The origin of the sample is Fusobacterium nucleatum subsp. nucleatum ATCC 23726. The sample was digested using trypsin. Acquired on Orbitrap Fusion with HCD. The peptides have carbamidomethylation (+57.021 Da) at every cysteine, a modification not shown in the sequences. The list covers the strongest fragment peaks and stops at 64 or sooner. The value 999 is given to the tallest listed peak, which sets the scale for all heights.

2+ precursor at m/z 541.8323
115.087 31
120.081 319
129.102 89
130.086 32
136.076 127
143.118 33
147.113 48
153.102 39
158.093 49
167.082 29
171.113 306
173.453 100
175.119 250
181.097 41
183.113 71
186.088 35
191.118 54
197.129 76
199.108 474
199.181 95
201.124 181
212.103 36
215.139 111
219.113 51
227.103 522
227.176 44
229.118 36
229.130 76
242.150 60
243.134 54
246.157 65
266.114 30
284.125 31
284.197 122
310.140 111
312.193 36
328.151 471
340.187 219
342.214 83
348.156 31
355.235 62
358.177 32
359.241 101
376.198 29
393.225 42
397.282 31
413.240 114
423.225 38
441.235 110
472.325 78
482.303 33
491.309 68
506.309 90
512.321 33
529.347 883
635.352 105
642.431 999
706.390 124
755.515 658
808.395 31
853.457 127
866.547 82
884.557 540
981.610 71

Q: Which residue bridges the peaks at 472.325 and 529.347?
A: gap=57.022; residue=glycine (G); residue mass=57.021

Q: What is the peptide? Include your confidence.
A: TPEIIGILAR
Assignment confidence: secure

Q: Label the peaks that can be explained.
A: 158.093 -> y1-NH3 | 171.113 -> a2 | 175.119 -> y1 | 181.097 -> b2-H2O | 199.108 -> b2 | 199.181 -> int II-CO | 215.139 -> int EI-CO | 227.103 -> int PE | 227.176 -> int II | 229.130 -> y2-NH3 | 243.134 -> int EI | 246.157 -> y2 | 284.197 -> int IIG | 310.140 -> b3-H2O | 328.151 -> b3 | 340.187 -> int PEI | 342.214 -> y3-NH3 | 355.235 -> int GILA | 359.241 -> y3 | 397.282 -> int IIGI | 413.240 -> a4 | 423.225 -> b4-H2O | 441.235 -> b4 | 472.325 -> y4 | 482.303 -> y9-H2O++ | 491.309 -> y9++ | 512.321 -> y5-NH3 | 529.347 -> y5 | 642.431 -> y6 | 755.515 -> y7 | 866.547 -> y8-H2O | 884.557 -> y8 | 981.610 -> y9
Looks chimeric with: EVFAEIFAR, 2+, precursor 541.29. Ions: 229.118 -> b2 | 393.225 -> y3 | 506.309 -> y4 | 635.352 -> y5 | 706.390 -> y6 | 853.457 -> y7